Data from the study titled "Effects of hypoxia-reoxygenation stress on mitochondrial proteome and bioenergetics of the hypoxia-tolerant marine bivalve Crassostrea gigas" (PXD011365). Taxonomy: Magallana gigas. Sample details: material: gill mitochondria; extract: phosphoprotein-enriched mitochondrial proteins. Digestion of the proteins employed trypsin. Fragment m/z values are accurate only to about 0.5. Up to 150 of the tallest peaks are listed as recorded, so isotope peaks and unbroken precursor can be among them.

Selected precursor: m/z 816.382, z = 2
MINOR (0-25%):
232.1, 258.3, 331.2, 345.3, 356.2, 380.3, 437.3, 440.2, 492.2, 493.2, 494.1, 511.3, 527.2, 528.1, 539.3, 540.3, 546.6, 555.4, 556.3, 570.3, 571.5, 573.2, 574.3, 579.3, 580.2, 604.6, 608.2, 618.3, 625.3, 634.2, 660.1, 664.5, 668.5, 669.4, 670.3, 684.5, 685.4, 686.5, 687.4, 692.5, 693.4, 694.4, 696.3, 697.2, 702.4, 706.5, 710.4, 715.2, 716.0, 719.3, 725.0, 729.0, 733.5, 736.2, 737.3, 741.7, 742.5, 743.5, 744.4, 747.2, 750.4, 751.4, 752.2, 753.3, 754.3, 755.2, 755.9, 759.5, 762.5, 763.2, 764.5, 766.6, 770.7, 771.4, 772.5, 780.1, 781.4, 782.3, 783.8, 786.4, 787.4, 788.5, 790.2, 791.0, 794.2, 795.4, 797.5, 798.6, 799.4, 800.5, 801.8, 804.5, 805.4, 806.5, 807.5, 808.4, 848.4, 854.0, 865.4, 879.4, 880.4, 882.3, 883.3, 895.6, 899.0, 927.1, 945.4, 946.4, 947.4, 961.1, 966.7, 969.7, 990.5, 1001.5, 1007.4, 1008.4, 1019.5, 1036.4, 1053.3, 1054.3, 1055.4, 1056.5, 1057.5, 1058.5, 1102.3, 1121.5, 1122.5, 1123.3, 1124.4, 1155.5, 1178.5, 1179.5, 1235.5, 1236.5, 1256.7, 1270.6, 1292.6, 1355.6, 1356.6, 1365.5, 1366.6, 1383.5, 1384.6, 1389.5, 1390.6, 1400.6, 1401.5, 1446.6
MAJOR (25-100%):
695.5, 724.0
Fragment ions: 345.3 = y3, 492.2 = y4, 579.3 = y5, 693.4 = y6, 750.4 = y7, 879.4 = y8, 1007.4 = y9, 1121.5 = y10, 1178.5 = y11, 1235.5 = y12, 1389.5 = y14, 695.5 = y14^2+, 724.0 = y15^2+, 759.5 = y16^2+, 882.3 = b10, 1400.6 = b15, 736.2 = b9-NH3, 865.4 = b10-NH3, 1383.5 = b15-NH3, 715.2 = y15-H2O^2+ or y15-NH3^2+, 807.5 = precursor-H2O^2+, 580.2 = y5 isotope, 694.4 = y6 isotope, 737.3 = b9-NH3 isotope, 751.4 = y7 isotope, 880.4 = y8 isotope, 883.3 = b10 isotope, 1008.4 = y9 isotope, 1179.5 = y11 isotope, 1236.5 = y12 isotope, 1384.6 = b15-NH3 isotope, 1390.6 = y14 isotope, 1401.5 = b15 isotope
Sequence: NAGPGGGNQEGNSFIGR
Posterior probability: 99%
Mods: none; Calculated monoisotopic mass: 1630.7448 Da; Backbone bonds with an ion: 14 of 16; Precursor neutral mass: 1630.749 Da; Order not fixed by the main ion series: P4-G5, G16-R17